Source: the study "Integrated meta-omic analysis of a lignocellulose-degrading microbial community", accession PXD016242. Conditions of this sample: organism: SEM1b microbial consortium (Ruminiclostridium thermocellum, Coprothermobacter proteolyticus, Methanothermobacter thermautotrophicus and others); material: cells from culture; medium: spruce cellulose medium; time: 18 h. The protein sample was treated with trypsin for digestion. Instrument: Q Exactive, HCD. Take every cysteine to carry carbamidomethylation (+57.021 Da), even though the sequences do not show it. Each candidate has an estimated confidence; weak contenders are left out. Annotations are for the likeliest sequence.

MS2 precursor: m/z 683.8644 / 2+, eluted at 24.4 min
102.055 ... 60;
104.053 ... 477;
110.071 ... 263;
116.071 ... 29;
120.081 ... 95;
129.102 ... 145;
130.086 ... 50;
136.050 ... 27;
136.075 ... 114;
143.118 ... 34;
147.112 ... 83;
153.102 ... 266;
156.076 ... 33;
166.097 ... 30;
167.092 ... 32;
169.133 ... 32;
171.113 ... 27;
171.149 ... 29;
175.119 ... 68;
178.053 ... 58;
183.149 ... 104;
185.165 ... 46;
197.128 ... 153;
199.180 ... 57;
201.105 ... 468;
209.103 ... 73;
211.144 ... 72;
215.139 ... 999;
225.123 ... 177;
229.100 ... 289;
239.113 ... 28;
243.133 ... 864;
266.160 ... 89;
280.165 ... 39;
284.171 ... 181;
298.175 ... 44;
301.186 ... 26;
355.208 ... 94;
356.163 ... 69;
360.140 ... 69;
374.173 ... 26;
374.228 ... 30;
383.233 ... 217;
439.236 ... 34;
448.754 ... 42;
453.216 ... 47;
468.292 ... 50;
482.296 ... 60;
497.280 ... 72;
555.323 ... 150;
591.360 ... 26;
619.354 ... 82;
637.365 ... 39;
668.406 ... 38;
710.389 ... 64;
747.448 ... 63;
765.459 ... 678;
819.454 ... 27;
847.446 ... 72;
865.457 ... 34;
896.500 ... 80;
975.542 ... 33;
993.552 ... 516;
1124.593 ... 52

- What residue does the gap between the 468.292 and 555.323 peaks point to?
  The spacing comes out at 87.031. That corresponds to serine (S), residue mass 87.032.

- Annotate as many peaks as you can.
  102.055 → a1
104.053 → immonium M
110.071 → immonium H
129.102 → y1-H2O
130.086 → y1-NH3
147.112 → y1
183.149 → int(PI-CO)
201.105 → int(MP-CO)
209.103 → int(AH)
211.144 → int(PI)
215.139 → a2
225.123 → b2-H2O
229.100 → int(MP)
243.133 → b2
266.160 → y2-H2O
280.165 → int(PIS-H2O)
284.171 → y2
298.175 → int(PIS)
355.208 → y3
356.163 → b3-H2O
360.140 → int(MPM)
374.173 → b3
374.228 → y7-H2O++
383.233 → y7++
439.236 → int(PMPI)
448.754 → y8++
453.216 → b4-H2O
468.292 → y4
482.296 → int(PISLA)
497.280 → y9++
555.323 → y5
619.354 → int(PISLAH)
668.406 → y6
747.448 → y7-H2O
765.459 → y7
896.500 → y8
975.542 → y9-H2O
993.552 → y9
1124.593 → y10

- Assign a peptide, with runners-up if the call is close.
  ELMPMPISLAHK
Chance of being right: 99%
Close rivals: none found

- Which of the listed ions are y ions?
  y1, y2, y3, y4, y5, y6, y7, y8, y9 and y10.

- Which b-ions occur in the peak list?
  b2 and b3.